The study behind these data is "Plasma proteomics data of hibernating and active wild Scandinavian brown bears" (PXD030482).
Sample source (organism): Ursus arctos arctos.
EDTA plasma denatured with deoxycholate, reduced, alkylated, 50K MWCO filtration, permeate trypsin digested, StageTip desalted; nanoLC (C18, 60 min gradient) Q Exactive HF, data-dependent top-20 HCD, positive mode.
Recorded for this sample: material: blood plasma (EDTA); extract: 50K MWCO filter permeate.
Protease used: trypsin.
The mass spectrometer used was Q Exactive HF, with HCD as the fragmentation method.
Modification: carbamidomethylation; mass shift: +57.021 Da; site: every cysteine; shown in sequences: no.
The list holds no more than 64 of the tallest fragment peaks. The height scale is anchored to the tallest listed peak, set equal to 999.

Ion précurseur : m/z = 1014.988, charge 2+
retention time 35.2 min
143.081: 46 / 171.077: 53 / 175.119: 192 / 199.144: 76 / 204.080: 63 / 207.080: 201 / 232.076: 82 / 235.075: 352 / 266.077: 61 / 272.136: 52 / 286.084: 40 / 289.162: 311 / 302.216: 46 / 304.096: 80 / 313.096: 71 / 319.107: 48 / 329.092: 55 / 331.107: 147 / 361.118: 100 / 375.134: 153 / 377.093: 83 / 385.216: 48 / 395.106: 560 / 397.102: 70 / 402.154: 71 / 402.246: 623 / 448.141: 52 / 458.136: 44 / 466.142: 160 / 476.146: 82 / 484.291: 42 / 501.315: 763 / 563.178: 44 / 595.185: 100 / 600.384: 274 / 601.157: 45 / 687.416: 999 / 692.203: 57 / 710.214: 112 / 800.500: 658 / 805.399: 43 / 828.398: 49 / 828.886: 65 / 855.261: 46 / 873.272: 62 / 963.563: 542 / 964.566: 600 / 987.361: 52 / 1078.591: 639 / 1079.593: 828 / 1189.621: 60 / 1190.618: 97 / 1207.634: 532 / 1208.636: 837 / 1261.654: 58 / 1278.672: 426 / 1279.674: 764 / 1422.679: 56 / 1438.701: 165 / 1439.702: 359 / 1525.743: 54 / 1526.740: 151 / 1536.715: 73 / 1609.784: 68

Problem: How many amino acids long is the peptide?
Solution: 17 residues.

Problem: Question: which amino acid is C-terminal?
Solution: Arginine, symbol R.

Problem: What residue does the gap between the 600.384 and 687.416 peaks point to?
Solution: Difference 87.032, in line with serine (S) (residue mass 87.032).

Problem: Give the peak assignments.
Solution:
175.119	y1 +R
289.162	y2 +N
402.246	y3 +L
501.315	y4 +V
600.384	y5 +V
687.416	y6 +S
800.500	y7 +L
963.563	y8 +Y
1078.591	y9 +D
1207.634	y10 +E
1278.672	y11 +A
1438.701	y12 +C
1525.743	y13 +S
828.886	y14++ +M
272.136	y2-NH3
385.216	y3-NH3
484.291	y4-NH3
1189.621	y10-H2O
1190.618	y10-NH3
1261.654	y11-NH3
199.144	VV internal
204.080	CA-CO internal
232.076	CA internal
319.107	SCA internal
361.118	CAE internal
476.146	CAED internal
964.566	y8 isotope
1079.593	y9 isotope

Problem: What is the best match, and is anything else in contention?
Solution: SERMSCAEDYLSVVLNR (high, 90%)

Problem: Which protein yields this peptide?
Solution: Albumin (ALB, A0A452QRW5, Ursus americanus), residues 464 to 480 (other genes whose proteins hold it: 1).